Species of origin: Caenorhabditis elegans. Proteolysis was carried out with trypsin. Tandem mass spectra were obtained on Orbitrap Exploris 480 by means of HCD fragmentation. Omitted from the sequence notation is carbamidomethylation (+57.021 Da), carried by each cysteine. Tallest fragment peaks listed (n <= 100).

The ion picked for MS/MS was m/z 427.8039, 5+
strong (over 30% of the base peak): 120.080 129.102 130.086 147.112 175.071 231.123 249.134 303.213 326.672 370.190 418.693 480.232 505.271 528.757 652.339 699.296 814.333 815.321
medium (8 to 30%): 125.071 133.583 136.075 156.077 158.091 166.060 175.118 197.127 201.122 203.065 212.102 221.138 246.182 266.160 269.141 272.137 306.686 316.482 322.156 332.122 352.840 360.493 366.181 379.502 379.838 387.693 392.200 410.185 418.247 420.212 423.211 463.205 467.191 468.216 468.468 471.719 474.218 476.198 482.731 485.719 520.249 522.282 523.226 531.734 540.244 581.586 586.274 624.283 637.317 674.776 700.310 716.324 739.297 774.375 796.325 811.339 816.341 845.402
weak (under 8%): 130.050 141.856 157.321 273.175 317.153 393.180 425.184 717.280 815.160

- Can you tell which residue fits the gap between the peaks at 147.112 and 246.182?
  The gap comes to 99.070. The residue that fits is valine (V), residue mass 99.068.

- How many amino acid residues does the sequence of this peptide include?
  It has 18 residues.

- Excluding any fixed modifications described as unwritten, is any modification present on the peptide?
  Negative.

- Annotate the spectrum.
  120.080	imm. F
125.071	b2-NH3++
129.102	y1-H2O+
130.086	y1-NH3+
133.583	b2++
147.112	y1+
197.127	y3++
212.102	int(PN)
246.182	y2+
249.134	b2-NH3+
266.160	b2+
322.156	b8+++
352.840	y9+++
366.181	b6-NH3++
387.693	y6++
423.211	y7++
463.205	y12+++
471.719	y8-NH3++
474.218	b8-NH3++
480.232	y8++
482.731	b8++
520.249	y9-NH3++
528.757	y9++
531.734	b9-NH3++
540.244	b9++
581.586	b15+++
586.274	y10++
637.317	y5+
774.375	y6+

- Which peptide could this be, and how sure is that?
  KHPDRNTDDPNAHDEFVK (0.99)

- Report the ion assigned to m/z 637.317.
  The peak at m/z 637.317 is assigned to y5+, which represents the last 5 residues (DEFVK), charge 1+.

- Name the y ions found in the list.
  y1, y2, y3, y5, y6, y7, y8, y9, y10 and y12.